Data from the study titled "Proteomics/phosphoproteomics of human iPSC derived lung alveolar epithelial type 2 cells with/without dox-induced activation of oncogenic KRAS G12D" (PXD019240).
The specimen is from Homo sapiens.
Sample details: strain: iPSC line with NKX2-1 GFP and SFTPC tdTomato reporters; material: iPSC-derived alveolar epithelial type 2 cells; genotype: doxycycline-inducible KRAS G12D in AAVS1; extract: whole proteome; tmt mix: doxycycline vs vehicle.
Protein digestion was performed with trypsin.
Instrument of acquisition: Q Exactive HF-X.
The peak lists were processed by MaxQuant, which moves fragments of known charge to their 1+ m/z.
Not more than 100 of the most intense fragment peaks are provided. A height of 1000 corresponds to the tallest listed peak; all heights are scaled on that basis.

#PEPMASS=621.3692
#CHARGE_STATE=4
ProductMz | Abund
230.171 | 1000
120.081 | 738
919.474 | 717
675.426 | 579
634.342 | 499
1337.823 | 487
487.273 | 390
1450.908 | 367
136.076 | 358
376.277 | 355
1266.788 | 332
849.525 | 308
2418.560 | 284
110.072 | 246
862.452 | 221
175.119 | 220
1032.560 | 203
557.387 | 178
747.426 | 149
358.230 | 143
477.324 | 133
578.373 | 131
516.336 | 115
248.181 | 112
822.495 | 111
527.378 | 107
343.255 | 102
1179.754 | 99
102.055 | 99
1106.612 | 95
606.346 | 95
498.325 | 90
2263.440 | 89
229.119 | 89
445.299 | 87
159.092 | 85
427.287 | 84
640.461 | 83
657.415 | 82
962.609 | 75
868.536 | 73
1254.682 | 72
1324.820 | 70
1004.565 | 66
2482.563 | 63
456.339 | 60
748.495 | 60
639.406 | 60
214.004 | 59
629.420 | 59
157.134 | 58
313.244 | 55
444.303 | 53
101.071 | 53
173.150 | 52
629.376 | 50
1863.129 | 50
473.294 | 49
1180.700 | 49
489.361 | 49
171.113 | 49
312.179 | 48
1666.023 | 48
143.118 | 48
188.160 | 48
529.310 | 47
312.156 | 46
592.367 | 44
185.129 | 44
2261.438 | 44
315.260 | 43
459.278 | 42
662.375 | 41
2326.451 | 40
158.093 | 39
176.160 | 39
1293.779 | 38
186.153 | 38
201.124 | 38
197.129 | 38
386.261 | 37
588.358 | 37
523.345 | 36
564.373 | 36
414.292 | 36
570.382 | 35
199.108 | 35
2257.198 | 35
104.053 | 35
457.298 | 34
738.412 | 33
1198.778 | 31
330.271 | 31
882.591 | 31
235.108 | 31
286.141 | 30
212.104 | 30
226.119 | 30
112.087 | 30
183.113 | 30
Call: [TMT6plex]-QEFIDGILASK[TMT6plex]FPTTK[TMT6plex] (prob. 99%)
Modifications: a TMT 6/10/11-plex tag on the N-terminus, a TMT 6/10/11-plex tag on K11 and a TMT 6/10/11-plex tag on K16; Chemical formula: C107[13C]12H191N22[15N]3O31; Theoretical neutral mass: 2481.4451 Da; Precursor error: +1.0 ppm; Explained intensity: 64%; Bonds covered: 15 of 15; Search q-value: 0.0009; Protein match: Microtubule-actin cross-linking factor 1, isoforms 6/7 (MACF1, O94854); Protein positions: 3191-3206; Precursor neutral mass: 2481.448 Da; Residues the ladder does not order: none
Fragment matches:
y1	376.28
y2	477.32
y3	578.37
y4	675.43
y5	822.50
y6	1179.75
y7	1266.79
y8	1337.82
y9	1450.91
b1	358.23
b2	487.27
b3	634.34
b4	747.43
b5	862.45
b6	919.47
b7	1032.56
y4-H2O	657.42
a2	459.28
a3	606.35
a7	1004.57
int GI-CO	143.12
int LA-CO	157.13
int GI	171.11
int LA	185.13
int PT	199.11
int ID-CO	201.12
int ID	229.12
int IDG	286.14
int SK[TMT6plex]-H2O	427.29
int SK[TMT6plex]	445.30
int ASK[TMT6plex]-H2O	498.33
int ASK[TMT6plex]	516.34
int SK[TMT6plex]F	592.37
int LASK[TMT6plex]	629.42
immonium Q	101.07
immonium E	102.06
immonium F	120.08
whole tag	230.17